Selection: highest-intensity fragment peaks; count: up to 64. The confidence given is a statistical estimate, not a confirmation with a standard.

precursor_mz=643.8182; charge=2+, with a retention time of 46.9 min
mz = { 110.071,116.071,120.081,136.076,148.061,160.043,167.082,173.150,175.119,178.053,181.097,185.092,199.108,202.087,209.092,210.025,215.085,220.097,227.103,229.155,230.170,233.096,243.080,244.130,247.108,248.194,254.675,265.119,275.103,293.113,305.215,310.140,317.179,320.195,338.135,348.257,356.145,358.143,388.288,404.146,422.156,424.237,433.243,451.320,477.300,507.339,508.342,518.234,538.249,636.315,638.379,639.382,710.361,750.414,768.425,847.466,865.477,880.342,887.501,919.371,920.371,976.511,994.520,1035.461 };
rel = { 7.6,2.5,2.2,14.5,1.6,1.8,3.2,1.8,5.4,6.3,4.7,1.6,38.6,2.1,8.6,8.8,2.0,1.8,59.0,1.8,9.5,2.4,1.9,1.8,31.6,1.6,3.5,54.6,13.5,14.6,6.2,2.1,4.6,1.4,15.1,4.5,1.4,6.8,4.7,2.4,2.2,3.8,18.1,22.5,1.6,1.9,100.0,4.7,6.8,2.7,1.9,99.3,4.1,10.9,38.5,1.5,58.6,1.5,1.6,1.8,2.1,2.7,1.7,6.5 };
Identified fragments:
451.320  y1 +K(tmtpro)
508.342  y2 +G
639.382  y3 +M
768.425  y4 +E
865.477  y5 +P
433.243  y5++
994.520  y6 +E
293.113  b2 +EY
422.156  b3 +E
750.414  y4-H2O
847.466  y5-H2O
424.237  y5-H2O++
976.511  y6-H2O
275.103  b2-H2O
404.146  b3-H2O
265.119  a2
199.108  EP-CO internal
209.092  EP-H2O internal
227.103  EP internal
338.135  EPE-H2O internal
356.145  EPE internal
358.143  PEM internal
136.076  imm. Y
305.215  whole tag
Proposed peptide: EYEPEMGK(tmtpro) (firm)
Molecular formula: C50[13C]7H88N10[15N]2O19S
Calculated mass: 1285.6185 Da
Precursor mass error: +2.6 ppm
Intensity explained: 79%
Bond coverage: 6 of 7
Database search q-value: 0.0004
Residues the ladder does not order: E1-Y2

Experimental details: Species in the dataset: Acyrthosiphon pisum and Mus musculus. The sample: material: tissue membrane protein fraction (pooled TMT mix of six tissues); tmt channels: kidney, heart, brain, liver, brown adipose tissue, white adipose tissue (2 replicates each), tissue mixture; extract: SDC-ACE enriched de-palmitoylated peptides; method: TMTpro labelling, high pH RP fractionation, Orbitrap Exploris 480, HCD; fraction: high pH fraction 05. Digestion: trypsin. The method of fragmentation was HCD.